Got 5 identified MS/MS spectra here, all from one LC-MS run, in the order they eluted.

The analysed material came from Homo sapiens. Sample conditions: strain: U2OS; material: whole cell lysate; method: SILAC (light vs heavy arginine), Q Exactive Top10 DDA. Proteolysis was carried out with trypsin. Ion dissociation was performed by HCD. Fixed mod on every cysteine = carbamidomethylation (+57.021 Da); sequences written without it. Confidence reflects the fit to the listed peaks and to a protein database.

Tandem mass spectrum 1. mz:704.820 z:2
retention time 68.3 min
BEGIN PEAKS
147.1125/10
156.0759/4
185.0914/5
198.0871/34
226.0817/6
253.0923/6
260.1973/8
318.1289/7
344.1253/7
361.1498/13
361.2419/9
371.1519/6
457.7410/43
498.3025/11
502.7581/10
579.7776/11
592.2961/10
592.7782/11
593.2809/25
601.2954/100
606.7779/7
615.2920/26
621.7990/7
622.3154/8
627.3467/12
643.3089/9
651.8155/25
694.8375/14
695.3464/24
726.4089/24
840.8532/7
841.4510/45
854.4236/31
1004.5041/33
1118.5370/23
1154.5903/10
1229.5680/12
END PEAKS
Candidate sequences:
* [Acetyl]-M[Oxidation]TNYDVEHTIK (90%)
Chemical formula: C60H93N15O22S
Monoisotopic mass: 1407.6340 Da
Share of listed intensity explained: 44%
Bond coverage: 9 of 10
Order taken from the database: M1-T2
Interpreted peaks: y1 = 147.1125 | y2 = 260.1973 | y3 = 361.2419 | y4 = 498.3025 | y5 = 627.3467 | y6 = 726.4089 | y7 = 841.4510 | y8 = 1004.5041 | y8 2+ = 502.7581 | y9 = 1118.5370 | y10-H2O 2+ = 601.2954

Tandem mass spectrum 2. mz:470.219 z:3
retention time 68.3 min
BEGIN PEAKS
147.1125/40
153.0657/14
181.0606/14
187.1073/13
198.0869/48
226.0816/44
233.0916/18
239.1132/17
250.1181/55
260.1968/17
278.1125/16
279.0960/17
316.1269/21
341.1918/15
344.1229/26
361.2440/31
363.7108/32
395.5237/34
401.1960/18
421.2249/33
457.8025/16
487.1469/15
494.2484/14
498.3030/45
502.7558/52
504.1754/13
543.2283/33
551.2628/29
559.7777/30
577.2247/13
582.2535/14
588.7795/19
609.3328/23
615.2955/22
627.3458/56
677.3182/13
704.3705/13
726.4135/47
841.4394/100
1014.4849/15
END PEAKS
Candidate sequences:
* [Acetyl]-M[Oxidation]TNYDVEHTIK (99%)
Chemical formula: C60H93N15O22S
Monoisotopic mass: 1407.6340 Da
Share of listed intensity explained: 58%
Bond coverage: 9 of 10
Order taken from the database: M1-T2
Interpreted peaks: y1 = 147.1125 | y2 = 260.1968 | y3 = 361.2440 | y4 = 498.3030 | y5 = 627.3458 | y6 = 726.4135 | y6 2+ = 363.7108 | y7 = 841.4394 | y7 2+ = 421.2249 | y8 2+ = 502.7558 | y9 2+ = 559.7777 | y5-H2O = 609.3328 | y9-NH3 2+ = 551.2628 | int. HT = 239.1132 | int. NY-CO = 250.1181 | int. NY = 278.1125 | int. YD = 279.0960

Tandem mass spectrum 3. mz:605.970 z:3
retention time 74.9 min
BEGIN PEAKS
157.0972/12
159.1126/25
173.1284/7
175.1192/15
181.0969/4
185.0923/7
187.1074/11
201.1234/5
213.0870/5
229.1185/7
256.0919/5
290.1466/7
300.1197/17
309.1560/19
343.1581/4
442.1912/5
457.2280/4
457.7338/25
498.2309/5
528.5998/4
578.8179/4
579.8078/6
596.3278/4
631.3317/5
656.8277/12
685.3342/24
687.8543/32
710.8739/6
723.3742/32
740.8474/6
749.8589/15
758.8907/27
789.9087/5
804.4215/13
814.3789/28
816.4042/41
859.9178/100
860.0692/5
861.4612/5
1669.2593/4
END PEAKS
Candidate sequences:
* PSDAASEAARPATSTLN[Deamidated]R (90%)
Chemical formula: C73H122N24O30
Monoisotopic mass: 1814.8759 Da
Share of listed intensity explained: 54%
Bond coverage: 7 of 17
Order taken from the database: S6-L16
Interpreted peaks: y1 = 175.1192 | y2 = 290.1466 | y13 2+ = 687.8543 | y14 2+ = 723.3742 | y15 2+ = 758.8907 | y16 2+ = 816.4042 | y17 2+ = 859.9178 | b2 = 185.0923 | b3 = 300.1197 | b5 = 442.1912 | a2 = 157.0972 | int. LN[Deamidated]-CO = 201.1234 | int. LN[Deamidated] = 229.1185

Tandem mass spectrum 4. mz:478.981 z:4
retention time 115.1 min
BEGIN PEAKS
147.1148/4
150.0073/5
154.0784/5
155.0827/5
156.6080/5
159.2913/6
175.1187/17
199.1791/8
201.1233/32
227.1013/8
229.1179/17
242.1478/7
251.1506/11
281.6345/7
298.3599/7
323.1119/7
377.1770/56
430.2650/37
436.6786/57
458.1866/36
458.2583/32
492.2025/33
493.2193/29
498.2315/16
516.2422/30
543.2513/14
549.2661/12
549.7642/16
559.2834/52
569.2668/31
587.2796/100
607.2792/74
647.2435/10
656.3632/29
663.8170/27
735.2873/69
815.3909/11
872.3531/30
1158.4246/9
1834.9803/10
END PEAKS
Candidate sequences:
* ERETALDILHNEN[Deamidated]SDR (98%)
Chemical formula: C77H125N25O32
Monoisotopic mass: 1911.8922 Da
Share of listed intensity explained: 74%
Bond coverage: 11 of 15
Order taken from the database: E1-R2, E3-T4, N11-E12, S14-D15
Interpreted peaks: y1 = 175.1187 | y3 = 377.1770 | y4 = 492.2025 | y6 = 735.2873 | y7 = 872.3531 | y7 2+ = 436.6786 | y8 2+ = 493.2193 | y9 2+ = 549.7642 | y10 2+ = 607.2792 | y11 2+ = 663.8170 | y14 3+ = 543.2513 | b4 = 516.2422 | b5 = 587.2796 | b7 = 815.3909 | b4-H2O = 498.2315 | b5-H2O = 569.2668 | a5 = 559.2834 | int. LD-CO = 201.1233 | int. LD = 229.1179 | int. LH = 251.1506

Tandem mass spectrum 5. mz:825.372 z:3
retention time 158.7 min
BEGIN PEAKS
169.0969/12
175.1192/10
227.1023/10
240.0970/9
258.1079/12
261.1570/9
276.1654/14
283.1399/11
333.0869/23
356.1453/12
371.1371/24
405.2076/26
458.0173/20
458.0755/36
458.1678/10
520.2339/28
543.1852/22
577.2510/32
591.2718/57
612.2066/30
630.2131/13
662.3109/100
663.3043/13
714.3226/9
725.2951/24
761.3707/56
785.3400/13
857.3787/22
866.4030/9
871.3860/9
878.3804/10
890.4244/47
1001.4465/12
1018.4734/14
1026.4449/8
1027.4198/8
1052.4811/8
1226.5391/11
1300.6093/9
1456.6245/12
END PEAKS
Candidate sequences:
* [Gln->pyro-Glu]-QVCGDSIKPEETEQEVAADETR (99%)
Chemical formula: C100H160N28O43S
Monoisotopic mass: 2473.0915 Da
Share of listed intensity explained: 77%
Bond coverage: 15 of 21
Order taken from the database: Q1-C3, G4-D5, P9-E11, T12-E13
Interpreted peaks: y1 = 175.1192 | y2 = 276.1654 | y3 = 405.2076 | y4 = 520.2339 | y5 = 591.2718 | y6 = 662.3109 | y7 = 761.3707 | y8 = 890.4244 | y9 = 1018.4734 | y15 2+ = 866.4030 | y19 2+ = 1052.4811 | b3 = 371.1371 | b5 = 543.1852 | b6 = 630.2131 | b8 = 871.3860 | b11 = 1226.5391 | b13 = 1456.6245 | b15 2+ = 857.3787 | y9-NH3 = 1001.4465 | b6-H2O = 612.2066 | b7-H2O = 725.2951 | b19-H2O 2+ = 1026.4449 | int. PE = 227.1023 | int. EQ-H2O = 240.0970 | int. EQ = 258.1079 | int. CGD = 333.0869 | int. PEE = 356.1453